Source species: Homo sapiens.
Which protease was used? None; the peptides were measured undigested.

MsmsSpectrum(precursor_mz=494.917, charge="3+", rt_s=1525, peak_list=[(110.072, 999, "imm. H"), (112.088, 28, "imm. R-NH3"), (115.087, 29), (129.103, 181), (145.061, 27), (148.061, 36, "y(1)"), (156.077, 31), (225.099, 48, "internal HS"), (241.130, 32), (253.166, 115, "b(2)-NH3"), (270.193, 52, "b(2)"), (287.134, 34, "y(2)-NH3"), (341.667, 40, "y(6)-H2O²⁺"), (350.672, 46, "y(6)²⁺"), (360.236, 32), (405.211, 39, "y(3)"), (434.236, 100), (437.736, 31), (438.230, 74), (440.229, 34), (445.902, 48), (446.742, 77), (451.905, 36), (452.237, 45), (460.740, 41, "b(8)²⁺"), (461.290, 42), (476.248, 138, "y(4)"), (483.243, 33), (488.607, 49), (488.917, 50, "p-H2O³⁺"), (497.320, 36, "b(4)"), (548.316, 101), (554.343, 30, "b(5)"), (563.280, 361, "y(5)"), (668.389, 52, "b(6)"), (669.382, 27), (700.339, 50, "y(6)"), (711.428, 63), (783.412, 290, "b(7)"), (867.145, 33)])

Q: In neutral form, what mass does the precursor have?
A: First m/z − 1.00728, then × 3: 1481.729 Da.

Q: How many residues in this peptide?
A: It contains 13 residues.

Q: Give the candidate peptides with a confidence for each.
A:
1. LRVQGNDHSATRE [secure, 99%]

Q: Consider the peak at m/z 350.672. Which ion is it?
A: The m/z 350.672 peak is y(6)²⁺, meaning the last 6 residues (HSATRE), charge 2+.

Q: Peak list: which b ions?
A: b2, b4, b5, b6, b7 and b8.

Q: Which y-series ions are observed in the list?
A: y1, y3, y4, y5 and y6.

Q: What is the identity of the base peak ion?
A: m/z 110.072 represents imm. H, namely the immonium ion of histidine.